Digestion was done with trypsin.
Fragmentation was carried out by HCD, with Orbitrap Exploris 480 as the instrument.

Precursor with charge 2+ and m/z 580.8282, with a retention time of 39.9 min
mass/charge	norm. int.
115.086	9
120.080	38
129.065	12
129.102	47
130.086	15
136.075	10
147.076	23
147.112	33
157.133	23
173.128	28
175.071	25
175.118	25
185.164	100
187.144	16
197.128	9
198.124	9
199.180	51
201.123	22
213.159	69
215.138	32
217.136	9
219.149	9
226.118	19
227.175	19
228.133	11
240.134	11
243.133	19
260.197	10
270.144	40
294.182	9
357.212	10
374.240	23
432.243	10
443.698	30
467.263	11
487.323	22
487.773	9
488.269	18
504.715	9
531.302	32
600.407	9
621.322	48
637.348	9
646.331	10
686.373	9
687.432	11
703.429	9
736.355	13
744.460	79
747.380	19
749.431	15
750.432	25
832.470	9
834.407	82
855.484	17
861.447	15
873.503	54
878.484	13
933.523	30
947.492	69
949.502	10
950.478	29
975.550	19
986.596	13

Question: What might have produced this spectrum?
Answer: SSLEGSLLNIK - 99%

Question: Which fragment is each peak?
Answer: 129.102 is y1-H2O | 130.086 is y1-NH3 | 147.076 is a2 | 147.112 is y1 | 175.071 is b2 | 260.197 is y2 | 270.144 is b3-H2O | 357.212 is y3-NH3 | 374.240 is y3 | 487.323 is y4 | 600.407 is y5 | 687.432 is y6 | 744.460 is y7 | 855.484 is y8-H2O | 873.503 is y8

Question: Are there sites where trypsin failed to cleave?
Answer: None.